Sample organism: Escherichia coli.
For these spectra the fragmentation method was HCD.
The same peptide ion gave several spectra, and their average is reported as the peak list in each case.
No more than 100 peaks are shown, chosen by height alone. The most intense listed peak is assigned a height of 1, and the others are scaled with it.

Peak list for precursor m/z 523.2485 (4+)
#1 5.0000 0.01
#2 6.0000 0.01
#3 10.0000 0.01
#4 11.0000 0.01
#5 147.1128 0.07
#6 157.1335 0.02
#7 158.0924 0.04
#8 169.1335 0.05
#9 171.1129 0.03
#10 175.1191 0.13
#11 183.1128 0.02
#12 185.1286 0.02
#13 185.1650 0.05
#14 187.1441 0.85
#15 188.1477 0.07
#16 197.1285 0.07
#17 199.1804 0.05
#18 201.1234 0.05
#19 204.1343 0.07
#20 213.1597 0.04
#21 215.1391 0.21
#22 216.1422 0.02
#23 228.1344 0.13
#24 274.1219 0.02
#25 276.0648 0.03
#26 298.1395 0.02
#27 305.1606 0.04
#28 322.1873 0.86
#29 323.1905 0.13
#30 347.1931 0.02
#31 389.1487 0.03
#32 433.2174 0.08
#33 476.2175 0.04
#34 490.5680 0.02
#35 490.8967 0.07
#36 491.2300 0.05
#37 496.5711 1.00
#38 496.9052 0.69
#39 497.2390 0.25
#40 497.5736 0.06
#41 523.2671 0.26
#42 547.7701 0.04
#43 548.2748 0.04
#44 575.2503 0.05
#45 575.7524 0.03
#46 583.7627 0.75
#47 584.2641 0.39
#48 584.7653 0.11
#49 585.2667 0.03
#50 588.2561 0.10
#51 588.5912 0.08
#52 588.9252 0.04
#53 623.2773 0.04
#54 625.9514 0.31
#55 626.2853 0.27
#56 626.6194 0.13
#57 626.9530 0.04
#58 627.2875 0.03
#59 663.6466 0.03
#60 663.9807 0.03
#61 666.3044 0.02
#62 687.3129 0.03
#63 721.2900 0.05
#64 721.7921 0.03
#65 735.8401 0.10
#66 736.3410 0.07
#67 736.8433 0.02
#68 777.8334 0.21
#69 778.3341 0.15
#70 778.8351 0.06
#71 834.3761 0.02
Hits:
- TLLC[+57.0215]DPPRADRGDEGDFR [fairly confident]
Modified residues: carbamidomethylation on C4 | Molecular formula: C86H136N28O31S | Calculated mass: 2088.9647 Da | Backbone bonds with an ion: 8 of 17 | Residues whose order the peaks leave open: C4-D5, P6-D10, R11-D13, E14-D16
Assignments: y(13)+++ at 496.5711; y(2) at 322.1873; a(2) at 187.1441; y(13)+++ M+1 at 496.9052; y(16)+++ at 625.9514; y(16)+++ M+1 at 626.2853; y(13)+++ M+2 at 497.2390; b(2) at 215.1391; y(1) at 175.1191; y(2) M+1 at 323.1905; y(16)+++ M+2 at 626.6194; y(15)+++ at 588.2561; y(13)-NH3++ at 735.8401; y(15)+++ M+1 at 588.5912; a(2) M+1 at 188.1477; b(2)-H2O at 197.1285; y(13)-NH3++ M+1 at 736.3410; y(13)+++ M+3 at 497.5736; y(16)+++ M+3 at 626.9530; y(5) at 623.2773; y(15)+++ M+2 at 588.9252; y(8)++ at 476.2175; y(2)-NH3 at 305.1606; y(1)-NH3 at 158.0924; int. C[+57.0215]D at 276.0648; int. LC[+57.0215]D at 389.1487; y(17)+++ at 663.6466; y(12)-NH3++ at 687.3129; y(17)+++ M+1 at 663.9807; y(13)-NH3++ M+2 at 736.8433; b(2) M+1 at 216.1422; int. LC[+57.0215] at 274.1219